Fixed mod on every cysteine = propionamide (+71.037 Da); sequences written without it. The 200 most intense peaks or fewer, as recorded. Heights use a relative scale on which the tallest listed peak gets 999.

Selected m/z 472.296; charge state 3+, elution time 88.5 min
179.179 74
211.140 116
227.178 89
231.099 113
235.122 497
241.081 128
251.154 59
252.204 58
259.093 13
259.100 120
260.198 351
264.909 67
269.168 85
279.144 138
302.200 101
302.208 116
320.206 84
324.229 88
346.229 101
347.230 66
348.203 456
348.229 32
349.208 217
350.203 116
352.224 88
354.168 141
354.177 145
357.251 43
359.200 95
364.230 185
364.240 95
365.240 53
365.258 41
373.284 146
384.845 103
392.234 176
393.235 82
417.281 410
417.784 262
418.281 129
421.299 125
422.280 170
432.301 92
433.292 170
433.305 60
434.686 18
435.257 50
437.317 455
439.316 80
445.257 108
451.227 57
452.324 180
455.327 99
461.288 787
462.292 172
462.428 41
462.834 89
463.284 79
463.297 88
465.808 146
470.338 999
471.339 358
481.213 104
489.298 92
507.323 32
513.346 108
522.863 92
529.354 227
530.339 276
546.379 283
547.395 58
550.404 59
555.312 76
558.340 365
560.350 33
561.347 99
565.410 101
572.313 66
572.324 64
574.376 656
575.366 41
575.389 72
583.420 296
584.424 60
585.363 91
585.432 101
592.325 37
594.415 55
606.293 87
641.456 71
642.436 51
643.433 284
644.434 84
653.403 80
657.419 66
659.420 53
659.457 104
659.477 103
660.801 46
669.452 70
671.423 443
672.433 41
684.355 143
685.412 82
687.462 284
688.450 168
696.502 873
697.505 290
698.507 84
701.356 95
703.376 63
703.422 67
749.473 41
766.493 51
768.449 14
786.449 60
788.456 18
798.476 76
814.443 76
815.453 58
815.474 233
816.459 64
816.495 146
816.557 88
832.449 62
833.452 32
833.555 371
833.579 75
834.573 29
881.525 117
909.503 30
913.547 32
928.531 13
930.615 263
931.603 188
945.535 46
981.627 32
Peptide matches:
- EELLPHLLPLLK 0.99
Formula: C68H115N15O17
Bond coverage: 8 of 11
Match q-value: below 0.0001
From protein: Transportin-2 (TNPO2, O14787)
Residues: 389-400
Organism: Homo sapiens
Neutral mass: 1413.866 Da
Residues the ladder does not order: L11-K12
Ions assigned: 470.338 [y4]; 696.502 [y6]; 461.288 [internal-LLPH]; 348.203 [internal-LPH]; 671.423 [internal-PHLLPL]; 417.281 [y7^2+]; 833.555 [y7]; 558.340 [internal-PHLLP]; 471.339 [y4 13C]; 260.198 [y2]; 583.420 [y5]; 697.505 [y6 13C]; 930.615 [y8]; 417.784 [y7^2+ 13C]; 349.208 [internal-LPH 13C]; 452.324 [y4-H2O]; 462.292 [internal-LLPH 13C]; 373.284 [y3]; 465.808 [y8^2+]; 354.168 [b3-H2O]; 241.081 [b2-H2O]; 231.099 [a2]; 701.356 [b6-H2O]; 324.229 [internal-LLP]; 698.507 [y6 13C2]; 814.443 [b7-H2O]; 832.449 [b7]; 584.424 [y5 13C]; 815.453 [b7-H2O 13C]; 945.535 [b8]; 833.452 [b7 13C]; 259.093 [b2]

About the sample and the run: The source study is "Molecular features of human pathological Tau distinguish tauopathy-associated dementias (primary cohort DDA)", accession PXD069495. Biological source: Homo sapiens. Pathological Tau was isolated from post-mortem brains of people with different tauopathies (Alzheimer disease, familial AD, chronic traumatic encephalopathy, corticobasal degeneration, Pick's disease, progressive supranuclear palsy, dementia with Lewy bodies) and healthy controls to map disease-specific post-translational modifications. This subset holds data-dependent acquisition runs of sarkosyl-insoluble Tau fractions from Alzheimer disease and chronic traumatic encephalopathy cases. Conditions of this sample: material: cerebral cortex; clinical group: chronic traumatic encephalopathy; extract: sarkosyl-insoluble fraction. Proteins were digested with trypsin. MS instrument: timsTOF Pro.